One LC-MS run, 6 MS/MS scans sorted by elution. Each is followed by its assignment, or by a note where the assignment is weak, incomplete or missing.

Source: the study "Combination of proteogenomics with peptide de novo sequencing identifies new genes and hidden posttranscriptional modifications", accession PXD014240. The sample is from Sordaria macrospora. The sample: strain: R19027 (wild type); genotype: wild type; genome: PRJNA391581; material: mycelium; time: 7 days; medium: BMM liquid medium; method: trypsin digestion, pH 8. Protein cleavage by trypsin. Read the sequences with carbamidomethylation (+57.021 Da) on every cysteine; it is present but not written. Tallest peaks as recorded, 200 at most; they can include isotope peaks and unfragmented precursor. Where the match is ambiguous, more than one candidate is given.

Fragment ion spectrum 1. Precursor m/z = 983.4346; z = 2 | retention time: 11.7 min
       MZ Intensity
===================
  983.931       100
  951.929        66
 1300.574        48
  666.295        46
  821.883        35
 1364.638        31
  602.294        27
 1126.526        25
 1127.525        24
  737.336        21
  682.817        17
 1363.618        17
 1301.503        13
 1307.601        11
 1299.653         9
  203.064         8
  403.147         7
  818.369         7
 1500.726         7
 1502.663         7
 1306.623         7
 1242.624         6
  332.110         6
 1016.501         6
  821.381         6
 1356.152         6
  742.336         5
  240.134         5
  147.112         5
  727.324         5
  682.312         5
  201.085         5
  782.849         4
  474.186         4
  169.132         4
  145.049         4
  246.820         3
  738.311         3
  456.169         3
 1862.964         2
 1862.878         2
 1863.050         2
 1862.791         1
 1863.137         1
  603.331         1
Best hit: SDEAAEGPESQKAPSM[+15.9949]GMK 55% or SDEAAEGPESQKAPSMGM[+15.9949]K 40%
The fragments leave the site open.
Precursor neutral mass: 1964.855 Da
Assignments for the leading candidate:
147.112	y1
666.295	y6
737.336	y7
1306.623	y12
1363.618	y13
682.312	y13 2+
203.064	b2
332.110	b3
403.147	b4
474.186	b5
1300.574	b13
602.294	y6-CH4SO
1242.624	y12-CH4SO
456.169	b5-H2O

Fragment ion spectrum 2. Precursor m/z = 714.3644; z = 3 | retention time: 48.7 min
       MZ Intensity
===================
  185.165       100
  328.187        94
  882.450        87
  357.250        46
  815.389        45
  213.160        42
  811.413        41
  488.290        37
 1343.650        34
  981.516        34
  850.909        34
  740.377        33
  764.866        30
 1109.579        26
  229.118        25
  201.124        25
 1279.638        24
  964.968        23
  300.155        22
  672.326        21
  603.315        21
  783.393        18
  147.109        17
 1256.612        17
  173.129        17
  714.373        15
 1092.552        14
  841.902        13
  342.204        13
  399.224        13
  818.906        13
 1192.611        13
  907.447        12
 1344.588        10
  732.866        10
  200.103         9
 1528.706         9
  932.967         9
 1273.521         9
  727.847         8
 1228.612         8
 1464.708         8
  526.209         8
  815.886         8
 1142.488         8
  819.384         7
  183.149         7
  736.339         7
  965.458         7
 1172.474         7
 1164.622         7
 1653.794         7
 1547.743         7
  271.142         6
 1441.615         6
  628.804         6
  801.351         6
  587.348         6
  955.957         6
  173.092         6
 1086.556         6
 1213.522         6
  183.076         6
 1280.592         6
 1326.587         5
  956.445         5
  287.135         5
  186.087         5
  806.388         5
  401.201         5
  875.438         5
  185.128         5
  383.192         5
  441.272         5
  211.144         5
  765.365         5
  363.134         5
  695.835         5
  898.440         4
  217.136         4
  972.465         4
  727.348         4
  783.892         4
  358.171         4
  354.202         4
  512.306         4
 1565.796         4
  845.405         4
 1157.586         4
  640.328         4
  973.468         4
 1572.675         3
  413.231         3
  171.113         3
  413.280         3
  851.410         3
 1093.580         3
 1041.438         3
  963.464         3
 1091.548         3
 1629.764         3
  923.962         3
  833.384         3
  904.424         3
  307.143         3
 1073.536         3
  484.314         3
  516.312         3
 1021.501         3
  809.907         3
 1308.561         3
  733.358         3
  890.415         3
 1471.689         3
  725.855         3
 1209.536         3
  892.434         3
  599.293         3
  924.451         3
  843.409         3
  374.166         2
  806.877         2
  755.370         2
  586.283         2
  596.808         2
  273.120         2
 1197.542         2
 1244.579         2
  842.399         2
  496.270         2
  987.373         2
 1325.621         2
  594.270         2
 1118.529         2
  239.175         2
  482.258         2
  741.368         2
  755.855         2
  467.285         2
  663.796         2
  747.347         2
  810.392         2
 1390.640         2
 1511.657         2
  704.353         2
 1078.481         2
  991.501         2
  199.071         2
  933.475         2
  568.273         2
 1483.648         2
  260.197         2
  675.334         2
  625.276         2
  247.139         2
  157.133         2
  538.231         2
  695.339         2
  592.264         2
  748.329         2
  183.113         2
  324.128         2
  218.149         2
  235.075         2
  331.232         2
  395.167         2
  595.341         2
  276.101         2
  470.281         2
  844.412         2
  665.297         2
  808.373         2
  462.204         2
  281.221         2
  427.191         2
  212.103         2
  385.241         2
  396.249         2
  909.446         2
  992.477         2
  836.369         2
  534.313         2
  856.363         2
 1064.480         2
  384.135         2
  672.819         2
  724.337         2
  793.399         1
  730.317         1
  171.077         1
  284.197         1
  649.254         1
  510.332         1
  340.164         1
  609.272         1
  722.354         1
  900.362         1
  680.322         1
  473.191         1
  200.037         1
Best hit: VLDLATGQSM[+15.9949]QVAAHDMPIK 99%
Mods: oxidation on M10 | Explained intensity: 72% | Precursor neutral mass: 2140.071 Da
Assignments:
260.197	y2
357.250	y3
488.290	y4
603.315	y5
740.377	y6
811.413	y7
882.450	y8
981.516	y9
1109.579	y10
1256.612	y11
628.804	y11 2+
1343.650	y12
672.326	y12 2+
1471.689	y13
764.866	y14 2+
1629.764	y15
815.389	y15 2+
850.909	y16 2+
907.447	y17 2+
964.968	y18 2+
1021.501	y19 2+
213.160	b2
328.187	b3
441.272	b4
512.306	b5
1653.794	b16
470.281	y4-H2O
793.399	y7-H2O
482.258	y9-H2O 2+
1092.552	y10-NH3
1192.611	y11-CH4SO
596.808	y11-CH4SO 2+
1279.638	y12-CH4SO
1325.621	y12-H2O
640.328	y12-CH4SO 2+
727.348	y13-H2O 2+
727.847	y13-NH3 2+
732.866	y14-CH4SO 2+
755.855	y14-H2O 2+
783.393	y15-CH4SO 2+
806.388	y15-H2O 2+
806.877	y15-NH3 2+
818.906	y16-CH4SO 2+
841.902	y16-H2O 2+
898.440	y17-H2O 2+
932.967	y18-CH4SO 2+
955.957	y18-H2O 2+
956.445	y18-NH3 2+
595.341	b6-H2O
185.165	a2
484.314	a5
157.133	int(LA-CO)
171.113	int(VA)
173.092	int(AT)
183.149	int(PI-CO)
185.128	int(LA)
186.087	int(GQ)
201.124	int(LD-CO)
211.144	int(PI)
229.118	int(LD)
235.075	int(SM[+15.9949])
273.120	int(GQS)
276.101	int(M[+15.9949]Q)
287.135	int(TGQ)
300.155	int(DLA)
324.128	int(AHD)
342.204	int(LDL)
358.171	int(ATGQ)
363.134	int(QSM[+15.9949])
374.166	int(TGQS)
384.135	int(HDM)
395.167	int(AAHD)
401.201	int(DLAT)
462.204	int(SM[+15.9949]QV)
765.365	y14 2+ M+1
783.892	y15-CH4SO 2+ M+1
815.886	y15 2+ M+1
842.399	y16-H2O 2+ M+1
851.410	y16 2+ M+1
933.475	y18-CH4SO 2+ M+1

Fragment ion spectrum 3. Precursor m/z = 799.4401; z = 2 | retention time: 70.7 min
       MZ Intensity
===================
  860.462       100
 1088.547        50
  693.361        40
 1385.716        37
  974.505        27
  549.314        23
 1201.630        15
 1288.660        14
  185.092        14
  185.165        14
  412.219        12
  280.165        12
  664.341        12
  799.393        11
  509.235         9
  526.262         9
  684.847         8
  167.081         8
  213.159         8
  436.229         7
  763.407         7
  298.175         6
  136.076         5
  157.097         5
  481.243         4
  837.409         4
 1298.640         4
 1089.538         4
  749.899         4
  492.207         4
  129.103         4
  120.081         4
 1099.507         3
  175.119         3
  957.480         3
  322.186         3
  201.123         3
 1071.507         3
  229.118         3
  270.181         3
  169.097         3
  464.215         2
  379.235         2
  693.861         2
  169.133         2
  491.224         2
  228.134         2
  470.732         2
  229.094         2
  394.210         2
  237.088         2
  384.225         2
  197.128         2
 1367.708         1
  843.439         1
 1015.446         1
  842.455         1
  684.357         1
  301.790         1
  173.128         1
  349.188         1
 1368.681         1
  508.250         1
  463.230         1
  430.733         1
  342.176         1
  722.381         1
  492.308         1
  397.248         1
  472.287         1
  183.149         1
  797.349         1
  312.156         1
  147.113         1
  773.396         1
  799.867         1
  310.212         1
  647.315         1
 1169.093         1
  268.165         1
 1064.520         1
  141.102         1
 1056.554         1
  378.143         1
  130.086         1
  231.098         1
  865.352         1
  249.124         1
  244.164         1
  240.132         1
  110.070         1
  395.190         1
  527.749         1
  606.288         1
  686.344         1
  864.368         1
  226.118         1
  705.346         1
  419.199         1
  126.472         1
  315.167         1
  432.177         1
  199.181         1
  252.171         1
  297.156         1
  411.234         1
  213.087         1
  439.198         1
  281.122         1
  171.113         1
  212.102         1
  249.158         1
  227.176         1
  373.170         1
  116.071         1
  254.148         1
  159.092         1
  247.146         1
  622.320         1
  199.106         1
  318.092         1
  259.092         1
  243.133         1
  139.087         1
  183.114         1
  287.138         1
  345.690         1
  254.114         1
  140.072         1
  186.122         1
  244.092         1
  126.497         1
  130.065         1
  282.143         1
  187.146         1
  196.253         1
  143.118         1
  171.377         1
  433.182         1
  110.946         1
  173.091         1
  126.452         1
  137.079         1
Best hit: VLPSINNPVDLNFR 99%
Mods: none | Explained intensity: 79% | Precursor neutral mass: 1596.866 Da
Assignments:
175.119	y1
322.186	y2
436.229	y3
549.314	y4
664.341	y5
763.407	y6
860.462	y7
430.733	y7 2+
974.505	y8
1088.547	y9
1201.630	y10
1288.660	y11
1385.716	y12
693.361	y12 2+
749.899	y13 2+
213.159	b2
310.212	b3
397.248	b4
419.199	y3-NH3
647.315	y5-NH3
842.455	y7-H2O
843.439	y7-NH3
957.480	y8-NH3
1367.708	y12-H2O
1368.681	y12-NH3
684.357	y12-H2O 2+
684.847	y12-NH3 2+
379.235	b4-H2O
185.165	a2
157.097	int(PS-CO)
167.081	int(PS-H2O)
169.133	int(PV-CO)
173.128	int(SI-CO)
183.114	int(SI-H2O)
185.092	int(PS)
197.128	int(PV)
201.123	int(SI)
212.102	int(NP)
228.134	int(IN)
229.094	int(NN)
229.118	int(DL)
280.165	int(LPS-H2O)
297.156	int(SIN-H2O)
298.175	int(LPS)
312.156	int(PVD)
315.167	int(SIN)
342.176	int(INN)
412.219	int(PSIN)
526.262	int(PSINN)
120.081	immonium F
693.861	y12 2+ M+1

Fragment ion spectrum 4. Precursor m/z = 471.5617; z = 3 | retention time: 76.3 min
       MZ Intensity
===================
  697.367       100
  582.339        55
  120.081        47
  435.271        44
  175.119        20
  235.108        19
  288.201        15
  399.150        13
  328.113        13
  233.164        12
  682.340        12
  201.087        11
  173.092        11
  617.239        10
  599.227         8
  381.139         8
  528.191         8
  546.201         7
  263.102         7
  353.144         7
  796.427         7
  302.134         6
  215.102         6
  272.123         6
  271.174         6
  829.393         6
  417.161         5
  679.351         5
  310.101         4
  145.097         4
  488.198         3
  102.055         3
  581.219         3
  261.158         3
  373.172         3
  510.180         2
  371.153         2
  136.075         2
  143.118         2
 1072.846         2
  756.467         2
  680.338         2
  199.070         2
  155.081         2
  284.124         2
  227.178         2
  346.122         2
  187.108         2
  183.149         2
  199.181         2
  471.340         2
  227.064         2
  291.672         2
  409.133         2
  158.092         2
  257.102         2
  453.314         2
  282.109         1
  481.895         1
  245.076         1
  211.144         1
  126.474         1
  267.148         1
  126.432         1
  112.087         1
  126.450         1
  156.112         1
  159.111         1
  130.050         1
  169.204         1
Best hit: EDTAEAVDFFLR 99%
Mods: none | Explained intensity: 85% | Precursor neutral mass: 1411.663 Da
Assignments:
175.119	y1
288.201	y2
435.271	y3
582.339	y4
291.672	y4 2+
697.367	y5
796.427	y6
245.076	b2
346.122	b3
417.161	b4
546.201	b5
617.239	b6
158.092	y1-NH3
271.174	y2-NH3
679.351	y5-H2O
680.338	y5-NH3
227.064	b2-H2O
328.113	b3-H2O
399.150	b4-H2O
528.191	b5-H2O
599.227	b6-H2O
102.055	a1
145.097	int(TA-CO)
155.081	int(TA-H2O)
173.092	int(TA)
187.108	int(VD-CO)
201.087	int(AE)
215.102	int(VD)
233.164	int(FL-CO)
235.108	int(DF-CO)
261.158	int(FL)
263.102	int(DF)
272.123	int(AEA)
284.124	int(TAE-H2O)
302.134	int(TAE)
373.172	int(TAEA)
112.087	immonium R-NH3
120.081	immonium F

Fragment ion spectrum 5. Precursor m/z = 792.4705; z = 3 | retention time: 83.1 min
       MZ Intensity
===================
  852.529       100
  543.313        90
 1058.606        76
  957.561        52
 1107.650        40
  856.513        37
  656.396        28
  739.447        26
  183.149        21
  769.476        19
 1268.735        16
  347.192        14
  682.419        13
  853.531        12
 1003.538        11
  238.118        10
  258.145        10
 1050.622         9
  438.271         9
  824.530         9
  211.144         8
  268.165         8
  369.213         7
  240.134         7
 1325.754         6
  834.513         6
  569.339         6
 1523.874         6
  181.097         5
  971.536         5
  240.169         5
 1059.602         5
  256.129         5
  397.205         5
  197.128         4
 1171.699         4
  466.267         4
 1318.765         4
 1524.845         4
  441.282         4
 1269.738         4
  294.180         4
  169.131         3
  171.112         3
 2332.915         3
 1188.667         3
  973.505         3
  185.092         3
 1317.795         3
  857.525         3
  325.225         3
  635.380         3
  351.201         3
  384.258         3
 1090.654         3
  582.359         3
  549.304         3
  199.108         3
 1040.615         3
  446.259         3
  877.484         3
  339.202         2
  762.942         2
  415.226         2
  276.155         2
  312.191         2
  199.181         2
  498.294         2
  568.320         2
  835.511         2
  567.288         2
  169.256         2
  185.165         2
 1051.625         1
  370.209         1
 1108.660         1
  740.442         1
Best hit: KAAGLGALGLPTGPITTSLLPVAEK 99%
Mods: none | Explained intensity: 87% | Precursor neutral mass: 2374.390 Da
Assignments:
276.155	y2
347.192	y3
446.259	y4
543.313	y5
656.396	y6
769.476	y7
856.513	y8
957.561	y9
1058.606	y10
1171.699	y11
1268.735	y12
1325.754	y13
1523.874	y15
441.282	b5
498.294	b6
569.339	b7
682.419	b8
739.447	b9
852.529	b10
1050.622	b12
1107.650	b13
1317.795	b15
258.145	y2-H2O
834.513	b10-H2O
824.530	a10
171.112	int(GL)
181.097	int(PT-H2O)
183.149	int(LP-CO)
197.128	int(PV)
199.108	int(PT)
211.144	int(LP)
238.118	int(PTG-H2O)
256.129	int(PTG)
268.165	int(GLP)
294.180	int(LPT-H2O)
312.191	int(LPT)
369.213	int(GLPT)
397.205	int(PVAE)
466.267	int(PTGPI)
835.511	b10-H2O M+1
853.531	b10 M+1
1051.625	b12 M+1
1059.602	y10 M+1
1108.660	b13 M+1
1269.738	y12 M+1

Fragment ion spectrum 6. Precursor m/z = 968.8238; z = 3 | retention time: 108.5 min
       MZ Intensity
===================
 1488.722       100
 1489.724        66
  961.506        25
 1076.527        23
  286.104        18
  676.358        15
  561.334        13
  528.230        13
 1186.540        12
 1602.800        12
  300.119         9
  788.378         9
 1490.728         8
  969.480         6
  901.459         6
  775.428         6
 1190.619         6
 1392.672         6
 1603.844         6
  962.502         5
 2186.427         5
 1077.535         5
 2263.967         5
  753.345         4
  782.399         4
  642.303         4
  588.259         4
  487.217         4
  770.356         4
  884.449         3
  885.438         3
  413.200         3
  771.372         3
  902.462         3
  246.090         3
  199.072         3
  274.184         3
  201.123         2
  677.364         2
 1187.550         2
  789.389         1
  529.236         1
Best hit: QDTAATSLLSESVLPSDLDWVDSSLVR 90%
Mods: none | Explained intensity: 79% | Precursor neutral mass: 2903.450 Da
Assignments:
274.184	y2
561.334	y5
676.358	y6
775.428	y7
961.506	y8
1076.527	y9
1488.722	y13
487.217	b5
588.259	b6
788.378	b8
901.459	b9
770.356	b8-H2O
1186.540	b12-H2O
201.123	int(SL)
300.119	int(PSD)
413.200	int(LPSD)
528.230	int(PSDLD)
529.236	int(PSDLD) M+1
677.364	y6 M+1
902.462	b9 M+1
962.502	y8 M+1
1077.535	y9 M+1
1187.550	b12-H2O M+1
1489.724	y13 M+1
1490.728	y13 M+2